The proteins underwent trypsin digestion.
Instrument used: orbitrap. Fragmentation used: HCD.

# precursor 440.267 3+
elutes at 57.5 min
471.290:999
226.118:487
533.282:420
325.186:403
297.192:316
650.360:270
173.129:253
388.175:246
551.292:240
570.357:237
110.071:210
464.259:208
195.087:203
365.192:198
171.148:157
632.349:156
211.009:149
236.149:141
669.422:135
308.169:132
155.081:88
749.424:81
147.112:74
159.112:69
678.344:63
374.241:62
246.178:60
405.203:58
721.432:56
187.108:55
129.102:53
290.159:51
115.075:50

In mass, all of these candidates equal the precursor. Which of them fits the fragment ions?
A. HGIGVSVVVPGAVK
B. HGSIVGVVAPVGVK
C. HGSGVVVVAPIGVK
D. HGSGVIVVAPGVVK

HGIGVSVVVPGAVK, option A.

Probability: 99%
Ions assigned: 110.071 (Imm-H), 129.102 (y1-H2O), 147.112 (y1), 155.081 (int PG), 159.112 (y3++), 187.108 (int VS), 195.087 (b2), 226.118 (int PGA), 236.149 (y5++), 246.178 (y2), 290.159 (b3-H2O), 308.169 (b3), 325.186 (int VPGA), 365.192 (b4), 374.241 (y4), 464.259 (b5), 471.290 (y5), 533.282 (b6-H2O), 551.292 (b6), 570.357 (y6), 632.349 (b7-H2O), 650.360 (b7), 669.422 (y7), 721.432 (a8), 749.424 (b8)